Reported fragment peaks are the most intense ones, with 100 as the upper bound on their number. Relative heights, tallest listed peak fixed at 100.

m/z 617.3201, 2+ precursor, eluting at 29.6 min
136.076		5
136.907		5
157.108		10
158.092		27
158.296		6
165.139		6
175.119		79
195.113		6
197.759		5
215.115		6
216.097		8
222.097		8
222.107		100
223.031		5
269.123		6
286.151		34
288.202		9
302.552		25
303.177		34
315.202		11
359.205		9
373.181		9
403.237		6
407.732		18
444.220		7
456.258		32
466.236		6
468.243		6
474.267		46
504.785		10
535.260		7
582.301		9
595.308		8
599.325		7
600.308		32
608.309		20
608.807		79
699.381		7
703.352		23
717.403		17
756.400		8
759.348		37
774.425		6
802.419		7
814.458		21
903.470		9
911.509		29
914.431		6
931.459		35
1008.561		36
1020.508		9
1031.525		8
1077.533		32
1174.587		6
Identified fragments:
y1	175.12
y3	303.18
y7	699.38
y8	756.40
y10	1020.51
y11	1077.53
b5	535.26
b7	703.35
b8	802.42
b9	931.46
b9^2	466.24
y1-18	157.11
y1-17	158.09
y2-17	215.12
y3-17	286.15
b9-17	914.43
a8	774.43
a9	903.47
prec-18^2	608.31
prec-17^2	608.81
int PAVEA	468.24
Y immonium	136.08
Sequence: RGTYGPAVEAGR, confident
Chemical formula: C52H84N18O17
Precursor mass error: -0.4 ppm
Bonds covered: 8 of 11
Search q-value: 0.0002
Order taken from the database: T3-Y4, P6-A7, A10-G11
Apparently also in the isolation window: KPPPPPPPPGPR/2 at m/z 617.36, with y7 717.40, y8 814.46, y9 911.51, y10 1008.56

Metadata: Taxonomy: Cajanus cajan. Leaf proteomes of pod borer susceptible Cajanus cajan and resistant wild relative Cajanus platycarpus are compared after Helicoverpa armigera herbivory. The design likely includes control and herbivore-fed leaves at time points such as 96 h. Recorded for this sample: material: leaf. Digestion was done with trypsin. The mass spectrometer was Q Exactive HF.